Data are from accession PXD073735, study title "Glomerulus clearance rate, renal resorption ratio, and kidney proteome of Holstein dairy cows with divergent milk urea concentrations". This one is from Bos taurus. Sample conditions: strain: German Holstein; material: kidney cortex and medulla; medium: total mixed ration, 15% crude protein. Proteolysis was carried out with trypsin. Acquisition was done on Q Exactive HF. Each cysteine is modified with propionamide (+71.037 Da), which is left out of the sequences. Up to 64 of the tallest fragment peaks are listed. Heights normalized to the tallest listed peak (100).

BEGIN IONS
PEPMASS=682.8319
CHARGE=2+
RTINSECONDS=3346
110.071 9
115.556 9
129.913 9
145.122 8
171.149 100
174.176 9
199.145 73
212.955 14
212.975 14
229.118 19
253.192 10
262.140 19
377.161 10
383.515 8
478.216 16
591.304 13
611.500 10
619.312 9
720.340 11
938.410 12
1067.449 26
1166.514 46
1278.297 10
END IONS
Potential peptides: {"VVVEW(+31.99)ELTDDK": "probable, 90%"}
Modifications: dioxidation on W5
Precursor error: -1.1 ppm
Matched intensity: 74%
Cleavages seen: 8 of 10
Protein match: NPC intracellular cholesterol transporter 2 (NPC2, P79345)
Residues: 124-134
Organism: Bos taurus
Stretches of unproven order: D10-K11
Explained peaks:
262.140 y2
377.161 y3
478.216 y4
591.304 y5
720.340 y6
938.410 y7
1067.449 y8
1166.514 y9
199.145 b2
171.149 a2
229.118 int VE